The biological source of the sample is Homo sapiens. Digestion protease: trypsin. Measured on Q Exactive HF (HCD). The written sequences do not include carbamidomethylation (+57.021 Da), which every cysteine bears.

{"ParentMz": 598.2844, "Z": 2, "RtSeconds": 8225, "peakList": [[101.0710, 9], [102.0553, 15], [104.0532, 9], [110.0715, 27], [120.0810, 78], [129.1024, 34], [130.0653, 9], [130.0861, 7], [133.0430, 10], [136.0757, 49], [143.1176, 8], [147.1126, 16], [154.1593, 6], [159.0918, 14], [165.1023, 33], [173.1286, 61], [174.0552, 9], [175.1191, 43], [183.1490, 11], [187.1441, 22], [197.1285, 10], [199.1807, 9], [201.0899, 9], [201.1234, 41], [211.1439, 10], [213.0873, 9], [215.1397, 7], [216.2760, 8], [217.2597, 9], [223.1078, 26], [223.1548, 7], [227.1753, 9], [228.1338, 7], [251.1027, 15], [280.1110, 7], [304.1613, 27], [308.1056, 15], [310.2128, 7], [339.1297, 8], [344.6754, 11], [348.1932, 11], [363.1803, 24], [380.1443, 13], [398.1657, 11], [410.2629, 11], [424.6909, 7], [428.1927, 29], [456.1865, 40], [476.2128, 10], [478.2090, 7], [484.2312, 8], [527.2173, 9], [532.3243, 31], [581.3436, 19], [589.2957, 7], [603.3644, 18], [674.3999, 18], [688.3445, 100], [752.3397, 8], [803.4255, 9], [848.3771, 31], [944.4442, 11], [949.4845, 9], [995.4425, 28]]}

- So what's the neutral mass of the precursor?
  1194.554 Da, obtained as 2 × (m/z − 1.00728).

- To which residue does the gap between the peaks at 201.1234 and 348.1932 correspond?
  The interval measures 147.0698 and matches phenylalanine (F), residue mass 147.0684.

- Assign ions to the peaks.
  175.1191 y1
363.1803 y3
478.2090 y4
688.3445 y6
344.6754 y6++
848.3771 y7
424.6909 y7++
995.4425 y8
201.1234 b2
348.1932 b3
173.1286 a2
104.0532 immonium M
120.0810 immonium F
133.0430 immonium C(cam)

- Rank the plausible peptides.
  {"SLFCPLDMGR": 0.99}